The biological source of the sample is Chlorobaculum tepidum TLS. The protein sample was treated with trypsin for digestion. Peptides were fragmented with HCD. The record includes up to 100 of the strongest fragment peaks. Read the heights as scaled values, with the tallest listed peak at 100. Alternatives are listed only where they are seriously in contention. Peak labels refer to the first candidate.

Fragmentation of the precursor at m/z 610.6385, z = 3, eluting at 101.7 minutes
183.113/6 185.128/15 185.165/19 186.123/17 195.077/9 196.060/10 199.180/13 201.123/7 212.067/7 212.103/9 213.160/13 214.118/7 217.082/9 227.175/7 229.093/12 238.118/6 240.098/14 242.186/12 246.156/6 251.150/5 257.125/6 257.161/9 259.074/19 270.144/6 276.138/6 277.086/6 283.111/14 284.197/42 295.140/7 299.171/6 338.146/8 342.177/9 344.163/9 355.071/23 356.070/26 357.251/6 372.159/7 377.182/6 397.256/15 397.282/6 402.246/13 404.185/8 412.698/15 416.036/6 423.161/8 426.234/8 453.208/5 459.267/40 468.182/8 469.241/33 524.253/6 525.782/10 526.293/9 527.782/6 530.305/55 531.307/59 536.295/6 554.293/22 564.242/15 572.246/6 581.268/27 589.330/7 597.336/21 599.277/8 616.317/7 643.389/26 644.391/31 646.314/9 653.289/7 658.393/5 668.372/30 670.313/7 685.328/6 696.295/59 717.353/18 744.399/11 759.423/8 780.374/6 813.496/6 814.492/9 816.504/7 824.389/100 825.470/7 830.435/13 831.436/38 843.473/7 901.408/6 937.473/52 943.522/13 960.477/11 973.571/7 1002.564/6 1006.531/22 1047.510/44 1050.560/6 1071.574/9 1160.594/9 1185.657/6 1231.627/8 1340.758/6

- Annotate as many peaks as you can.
  y3 +HIK 397.256
y4 +E 526.293
y5 +A 597.336
y5²⁺ 299.171
y6 +A 668.372
y7 +Y 831.436
y8 +E 960.477
y9 +S 1047.510
y9²⁺ 524.253
y10 +I 1160.594
y11 +A 1231.627
y11²⁺ 616.317
b5 599.277
b6 +A 670.313
y2-H2O 242.186
b2-H2O 240.098
b4-H2O 468.182
b5-H2O 581.268
b6-NH3 653.289

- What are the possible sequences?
  EQNNLAISEYAAEHIK
Reliability: confident

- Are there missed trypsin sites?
  It has none.